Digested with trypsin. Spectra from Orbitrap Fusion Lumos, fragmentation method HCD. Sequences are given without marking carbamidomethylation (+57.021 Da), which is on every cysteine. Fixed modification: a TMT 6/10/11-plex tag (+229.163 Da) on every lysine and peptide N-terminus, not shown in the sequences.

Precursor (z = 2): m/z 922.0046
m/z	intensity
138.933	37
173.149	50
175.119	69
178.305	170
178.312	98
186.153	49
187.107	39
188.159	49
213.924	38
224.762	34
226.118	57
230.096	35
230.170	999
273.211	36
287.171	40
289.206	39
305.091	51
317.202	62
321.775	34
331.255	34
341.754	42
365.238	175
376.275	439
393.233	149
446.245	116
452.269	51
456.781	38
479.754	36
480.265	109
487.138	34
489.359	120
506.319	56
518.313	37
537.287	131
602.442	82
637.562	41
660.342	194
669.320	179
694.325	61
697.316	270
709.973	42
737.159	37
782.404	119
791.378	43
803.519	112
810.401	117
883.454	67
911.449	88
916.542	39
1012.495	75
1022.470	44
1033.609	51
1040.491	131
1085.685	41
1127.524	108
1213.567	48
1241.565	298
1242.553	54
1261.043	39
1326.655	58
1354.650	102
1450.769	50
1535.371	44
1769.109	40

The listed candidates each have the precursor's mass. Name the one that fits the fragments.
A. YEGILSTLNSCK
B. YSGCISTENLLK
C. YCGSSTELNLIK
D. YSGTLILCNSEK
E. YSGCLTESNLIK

Choice E (YSGCLTESNLIK).

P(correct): 0.99
Interpreted peaks: cleaved tag = 230.17, internal SGC = 305.09, a1 = 365.24, y1 = 376.28, b1 = 393.23, a2 = 452.27, b2 = 480.27, y2 = 489.36, b3 = 537.29, y3 = 602.44, a4 = 669.32, b4 = 697.32, a5 = 782.40, y5 = 803.52, b5 = 810.40, a6 = 883.45, b6 = 911.45, a7 = 1012.50, y7 = 1033.61, b7 = 1040.49, b8 = 1127.52, a9 = 1213.57, b9 = 1241.57, a10 = 1326.66, b10 = 1354.65, y11 = 1450.77